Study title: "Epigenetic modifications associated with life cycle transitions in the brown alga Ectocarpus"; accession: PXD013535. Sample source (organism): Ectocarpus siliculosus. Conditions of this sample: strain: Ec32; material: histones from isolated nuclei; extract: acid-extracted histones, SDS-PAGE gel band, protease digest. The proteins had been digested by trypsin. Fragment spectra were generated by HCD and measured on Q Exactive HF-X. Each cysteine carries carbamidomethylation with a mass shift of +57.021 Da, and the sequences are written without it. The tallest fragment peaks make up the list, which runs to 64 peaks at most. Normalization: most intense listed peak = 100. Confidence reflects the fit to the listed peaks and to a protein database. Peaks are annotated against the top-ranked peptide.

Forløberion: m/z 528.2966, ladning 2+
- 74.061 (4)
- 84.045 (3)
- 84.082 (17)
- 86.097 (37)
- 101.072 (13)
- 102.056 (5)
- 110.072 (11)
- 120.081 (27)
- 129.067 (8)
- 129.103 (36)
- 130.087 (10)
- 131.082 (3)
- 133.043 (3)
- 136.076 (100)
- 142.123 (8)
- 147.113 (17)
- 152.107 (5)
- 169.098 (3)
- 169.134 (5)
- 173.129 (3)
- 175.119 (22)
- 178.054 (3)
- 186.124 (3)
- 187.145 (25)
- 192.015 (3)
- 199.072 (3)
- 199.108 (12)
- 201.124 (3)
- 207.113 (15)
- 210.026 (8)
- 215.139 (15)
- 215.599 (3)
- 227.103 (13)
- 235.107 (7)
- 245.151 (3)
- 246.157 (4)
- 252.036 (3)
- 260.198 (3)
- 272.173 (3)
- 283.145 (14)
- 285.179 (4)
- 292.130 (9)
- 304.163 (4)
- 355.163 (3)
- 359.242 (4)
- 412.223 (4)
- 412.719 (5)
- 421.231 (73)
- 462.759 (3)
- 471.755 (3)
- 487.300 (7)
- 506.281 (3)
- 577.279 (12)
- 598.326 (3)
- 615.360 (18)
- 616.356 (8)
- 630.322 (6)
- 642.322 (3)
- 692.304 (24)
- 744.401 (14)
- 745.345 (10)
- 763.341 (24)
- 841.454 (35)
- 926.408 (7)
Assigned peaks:
y7(2+)	421.231
imm. L/I	86.097
y7	841.454
a2	187.145
y1	175.119
y5	615.360
b2	215.139
y6	744.401
imm. Q	101.072
y4	487.300
y7-17(2+)	412.719
imm. E	102.056
imm. T	74.061
y7-18(2+)	412.223
y3	359.242
y2	246.157
imm. E-18	84.045
internal PEQ	355.163
y8(2+)	471.755
Putative IDs:
#1 LTPEQQLAR: near certain
Molecular formula: C45H78N14O15; Explained intensity: 38%; Cleavages seen: 8 of 8; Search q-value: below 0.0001; Protein's organism: Ectocarpus siliculosus; Residues the ladder does not order: none